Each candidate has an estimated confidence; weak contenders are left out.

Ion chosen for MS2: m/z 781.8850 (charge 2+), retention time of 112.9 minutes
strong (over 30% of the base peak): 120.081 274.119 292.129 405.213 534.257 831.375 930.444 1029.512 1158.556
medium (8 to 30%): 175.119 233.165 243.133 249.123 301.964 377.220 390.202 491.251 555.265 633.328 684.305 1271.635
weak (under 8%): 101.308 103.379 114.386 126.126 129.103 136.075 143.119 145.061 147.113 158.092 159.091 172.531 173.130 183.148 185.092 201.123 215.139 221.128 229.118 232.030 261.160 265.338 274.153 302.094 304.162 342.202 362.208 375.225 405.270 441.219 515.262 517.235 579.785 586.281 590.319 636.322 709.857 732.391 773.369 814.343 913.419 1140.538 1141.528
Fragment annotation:
- y1, 175.119
- y2, 304.162
- y3, 441.219
- y4, 555.265
- y5, 684.305
- y6, 831.375
- y7, 930.444
- y8, 1029.512
- y8²⁺, 515.262
- y9, 1158.556
- y9²⁺, 579.785
- y10, 1271.635
- y10²⁺, 636.322
- y11²⁺, 709.857
- b1, 145.061
- b2, 292.129
- b3, 405.213
- b4, 534.257
- b5, 633.328
- b6, 732.391
- y1-NH3, 158.092
- y6-NH3, 814.343
- y7-NH3, 913.419
- y9-H2O, 1140.538
- y9-NH3, 1141.528
- b2-H2O, 274.119
- a3, 377.220
- prec-NH3²⁺, 773.369
- internal EV-CO, 201.123
- internal IE-CO, 215.139
- internal EV, 229.118
- internal FI-CO, 233.165
- internal IE, 243.133
- internal FI, 261.160
- internal IEV, 342.202
- internal FIE, 390.202
- immonium F, 120.081
Match: [+43.0058]-TFIEVVFENHER
Est. probability: 90%
Modified residues: carbamylation on the N-terminus
Calculated mass: 1561.7525 Da
Precursor mass error: +1.9 ppm
Bond coverage: 11 of 11
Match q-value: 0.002
Residues the ladder does not order: none

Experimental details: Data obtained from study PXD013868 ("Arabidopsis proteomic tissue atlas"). This one is from Arabidopsis thaliana. Sample conditions: strain: Columbia-0; genotype: wild type. Digestion protease: trypsin. Tandem mass spectra were obtained on Q Exactive HF by means of HCD fragmentation.